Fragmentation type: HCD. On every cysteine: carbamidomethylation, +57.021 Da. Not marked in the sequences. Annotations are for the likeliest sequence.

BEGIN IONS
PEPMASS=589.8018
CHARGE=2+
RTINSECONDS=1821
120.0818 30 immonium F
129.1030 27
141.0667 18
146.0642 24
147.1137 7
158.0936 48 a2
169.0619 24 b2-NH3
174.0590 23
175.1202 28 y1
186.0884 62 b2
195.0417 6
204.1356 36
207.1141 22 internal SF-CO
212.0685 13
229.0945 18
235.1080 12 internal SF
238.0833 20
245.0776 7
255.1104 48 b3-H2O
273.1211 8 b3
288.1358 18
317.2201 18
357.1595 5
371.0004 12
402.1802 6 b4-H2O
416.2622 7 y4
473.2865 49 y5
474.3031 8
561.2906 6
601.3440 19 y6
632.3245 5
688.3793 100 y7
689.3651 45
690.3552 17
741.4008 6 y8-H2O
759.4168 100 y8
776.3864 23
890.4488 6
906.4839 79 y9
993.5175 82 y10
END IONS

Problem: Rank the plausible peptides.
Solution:
1. NASFASQGGLAR (very high)

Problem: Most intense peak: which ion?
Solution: The ion observed at m/z 688.3793 is y7. It represents the last 7 residues (SQGGLAR), charge 1+.

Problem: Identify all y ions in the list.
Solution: y1, y4, y5, y6, y7, y8, y9 and y10.

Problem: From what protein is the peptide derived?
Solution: Zinc finger protein AEBP2 (AEBP2, Q6ZN18), residues 336 to 347.

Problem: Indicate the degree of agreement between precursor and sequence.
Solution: Calculated m/z 589.7993 implies an error of +4.3 ppm.